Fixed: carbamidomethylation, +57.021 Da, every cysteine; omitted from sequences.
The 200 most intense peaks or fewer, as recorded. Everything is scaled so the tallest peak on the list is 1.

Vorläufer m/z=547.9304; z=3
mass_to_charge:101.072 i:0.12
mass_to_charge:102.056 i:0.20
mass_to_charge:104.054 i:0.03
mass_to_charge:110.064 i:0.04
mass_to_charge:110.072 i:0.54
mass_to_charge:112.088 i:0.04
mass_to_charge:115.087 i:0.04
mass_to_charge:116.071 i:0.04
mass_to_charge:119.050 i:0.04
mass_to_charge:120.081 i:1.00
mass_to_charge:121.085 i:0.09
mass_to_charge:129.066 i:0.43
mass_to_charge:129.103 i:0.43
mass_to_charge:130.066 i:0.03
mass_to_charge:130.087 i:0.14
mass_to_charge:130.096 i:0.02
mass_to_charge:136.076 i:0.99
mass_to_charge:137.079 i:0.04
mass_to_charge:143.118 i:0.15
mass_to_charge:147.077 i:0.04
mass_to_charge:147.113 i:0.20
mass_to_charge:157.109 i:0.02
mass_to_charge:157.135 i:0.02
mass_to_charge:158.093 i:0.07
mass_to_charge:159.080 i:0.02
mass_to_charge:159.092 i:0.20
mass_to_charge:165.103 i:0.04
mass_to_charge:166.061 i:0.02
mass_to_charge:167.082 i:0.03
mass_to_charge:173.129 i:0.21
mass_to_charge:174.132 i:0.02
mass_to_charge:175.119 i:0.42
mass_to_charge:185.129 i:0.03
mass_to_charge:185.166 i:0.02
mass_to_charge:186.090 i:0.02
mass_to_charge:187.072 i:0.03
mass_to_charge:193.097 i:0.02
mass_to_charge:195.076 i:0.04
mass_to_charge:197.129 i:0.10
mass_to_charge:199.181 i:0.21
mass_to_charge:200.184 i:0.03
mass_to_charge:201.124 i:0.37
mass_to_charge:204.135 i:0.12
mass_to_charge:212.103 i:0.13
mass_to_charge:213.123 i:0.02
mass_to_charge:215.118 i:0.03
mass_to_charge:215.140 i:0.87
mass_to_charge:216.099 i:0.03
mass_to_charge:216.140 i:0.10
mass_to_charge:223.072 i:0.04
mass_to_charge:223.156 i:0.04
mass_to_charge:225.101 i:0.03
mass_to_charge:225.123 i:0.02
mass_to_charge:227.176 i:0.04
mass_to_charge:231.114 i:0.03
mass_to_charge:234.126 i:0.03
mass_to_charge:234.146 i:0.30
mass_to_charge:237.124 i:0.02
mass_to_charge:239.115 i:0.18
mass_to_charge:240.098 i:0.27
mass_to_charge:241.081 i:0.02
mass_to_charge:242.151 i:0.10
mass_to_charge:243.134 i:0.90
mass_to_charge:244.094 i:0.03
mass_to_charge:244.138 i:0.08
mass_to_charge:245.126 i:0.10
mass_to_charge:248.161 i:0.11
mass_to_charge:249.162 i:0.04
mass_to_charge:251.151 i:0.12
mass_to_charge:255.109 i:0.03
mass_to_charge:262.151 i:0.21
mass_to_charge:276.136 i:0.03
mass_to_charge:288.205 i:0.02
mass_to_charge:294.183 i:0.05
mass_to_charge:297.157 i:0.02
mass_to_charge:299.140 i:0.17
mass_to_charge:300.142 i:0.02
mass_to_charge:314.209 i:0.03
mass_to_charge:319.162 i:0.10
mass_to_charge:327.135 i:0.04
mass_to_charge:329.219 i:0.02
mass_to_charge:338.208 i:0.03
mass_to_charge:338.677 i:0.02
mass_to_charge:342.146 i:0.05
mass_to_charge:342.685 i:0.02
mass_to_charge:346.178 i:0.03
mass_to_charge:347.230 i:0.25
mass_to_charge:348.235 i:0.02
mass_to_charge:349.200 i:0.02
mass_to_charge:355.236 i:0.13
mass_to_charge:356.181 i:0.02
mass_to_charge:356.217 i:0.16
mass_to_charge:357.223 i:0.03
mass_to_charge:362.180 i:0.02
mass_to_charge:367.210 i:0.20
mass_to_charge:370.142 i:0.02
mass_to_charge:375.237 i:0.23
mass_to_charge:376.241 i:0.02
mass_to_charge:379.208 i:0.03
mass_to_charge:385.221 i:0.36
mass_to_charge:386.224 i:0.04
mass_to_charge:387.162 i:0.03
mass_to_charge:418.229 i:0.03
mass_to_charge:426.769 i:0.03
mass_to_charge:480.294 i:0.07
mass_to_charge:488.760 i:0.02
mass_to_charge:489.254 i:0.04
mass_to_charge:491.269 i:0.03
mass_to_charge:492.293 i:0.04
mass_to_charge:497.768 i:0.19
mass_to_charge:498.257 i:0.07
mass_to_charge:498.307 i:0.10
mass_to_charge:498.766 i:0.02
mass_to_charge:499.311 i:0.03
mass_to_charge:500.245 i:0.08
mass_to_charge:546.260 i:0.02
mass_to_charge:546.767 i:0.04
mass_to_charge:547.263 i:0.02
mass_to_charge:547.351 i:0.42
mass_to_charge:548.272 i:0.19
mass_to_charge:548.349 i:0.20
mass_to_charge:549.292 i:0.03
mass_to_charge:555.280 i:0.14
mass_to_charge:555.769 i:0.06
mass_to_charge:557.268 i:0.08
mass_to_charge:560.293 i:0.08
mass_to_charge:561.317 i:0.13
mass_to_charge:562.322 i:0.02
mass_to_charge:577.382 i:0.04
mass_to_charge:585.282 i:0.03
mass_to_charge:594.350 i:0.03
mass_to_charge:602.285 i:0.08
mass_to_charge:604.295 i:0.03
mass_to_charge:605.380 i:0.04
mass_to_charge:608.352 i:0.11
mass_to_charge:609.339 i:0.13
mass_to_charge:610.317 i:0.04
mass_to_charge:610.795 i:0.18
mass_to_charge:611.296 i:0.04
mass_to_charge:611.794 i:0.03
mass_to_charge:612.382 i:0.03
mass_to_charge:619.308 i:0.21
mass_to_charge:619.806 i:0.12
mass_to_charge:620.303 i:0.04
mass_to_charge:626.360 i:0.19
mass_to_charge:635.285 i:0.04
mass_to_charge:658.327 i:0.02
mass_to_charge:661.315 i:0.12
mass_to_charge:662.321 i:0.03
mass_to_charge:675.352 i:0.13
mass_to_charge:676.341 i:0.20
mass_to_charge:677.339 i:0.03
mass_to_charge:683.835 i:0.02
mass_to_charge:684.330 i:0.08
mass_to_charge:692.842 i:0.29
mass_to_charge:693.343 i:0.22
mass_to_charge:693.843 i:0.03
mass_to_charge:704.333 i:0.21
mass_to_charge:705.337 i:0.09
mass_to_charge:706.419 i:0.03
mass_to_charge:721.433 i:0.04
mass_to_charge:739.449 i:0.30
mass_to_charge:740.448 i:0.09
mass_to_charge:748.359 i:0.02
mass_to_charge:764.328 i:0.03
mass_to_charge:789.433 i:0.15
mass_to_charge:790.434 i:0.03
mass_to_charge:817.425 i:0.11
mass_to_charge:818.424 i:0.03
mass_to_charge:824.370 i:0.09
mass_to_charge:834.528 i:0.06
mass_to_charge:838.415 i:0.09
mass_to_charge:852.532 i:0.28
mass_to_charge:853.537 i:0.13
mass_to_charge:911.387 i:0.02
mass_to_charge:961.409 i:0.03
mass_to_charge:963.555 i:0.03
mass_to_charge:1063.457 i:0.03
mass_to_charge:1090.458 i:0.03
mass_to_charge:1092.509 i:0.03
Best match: EQFQDRYNWISR
Confidence in the match: 99%
Chemical formula: C73H104N22O22 | Bond coverage: 10 of 11 | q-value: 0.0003 | From protein: Glucosamine 6-phosphate N-acetyltransferase (NCU01902, Q7SHA4) | Observed mass: 1640.769 Da | Residues whose order the peaks leave open: E1-Q2
Peak assignments: imm F (120.081), imm Y (136.076), y1 (175.119), y10²⁺ (692.842), b2-H2O (240.098), y3 (375.237), y10²⁺ 13C (693.343), y2 (262.151), y9²⁺ (619.308), a1 (102.056), imm W (159.092), y7²⁺ (497.768), y9-NH3²⁺ (610.795), y8²⁺ (555.280), y5 (675.352), y4 (561.317), imm Q (101.072), y9²⁺ 13C (619.806), y2-NH3 (245.126), imm F 13C (121.085), y6 (838.415), y10-NH3²⁺ (684.330), y1-NH3 (158.093), y7-NH3²⁺ (489.254), y9-NH3²⁺ 13C (611.296), imm Y 13C (137.079), y9²⁺ 13C2 (620.303), imm R-NH3 (112.088), b3-H2O (387.162), y10²⁺ 13C2 (693.843), y9-NH3²⁺ 13C2 (611.794), b8-H2O (1063.457), y8-NH3 (1092.509), y3-H2O (357.223), b2-NH3 (241.081), y11-NH3²⁺ (748.359), y4 13C (562.322), y10-H2O²⁺ (683.835), y7-H2O²⁺ (488.760), y1-H2O (157.109), int. FQDR (547.263), y3 13C (376.241), y5-NH3 (658.327)

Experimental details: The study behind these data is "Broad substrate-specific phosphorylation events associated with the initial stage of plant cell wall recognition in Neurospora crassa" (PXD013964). The origin of the sample is Neurospora crassa. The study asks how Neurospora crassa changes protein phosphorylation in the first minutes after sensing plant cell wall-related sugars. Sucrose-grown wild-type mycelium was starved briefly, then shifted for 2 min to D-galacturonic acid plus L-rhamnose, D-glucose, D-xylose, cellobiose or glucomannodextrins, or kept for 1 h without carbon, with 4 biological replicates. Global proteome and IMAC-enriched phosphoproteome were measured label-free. The sample: strain: FGSC 2489; genotype: wild type; medium: Vogel's salts, pre-grown on 2% sucrose; treatment: cellobiose; dose: 0.5%; time: 2 minute. The protease here was trypsin. Acquisition was done on Q Exactive.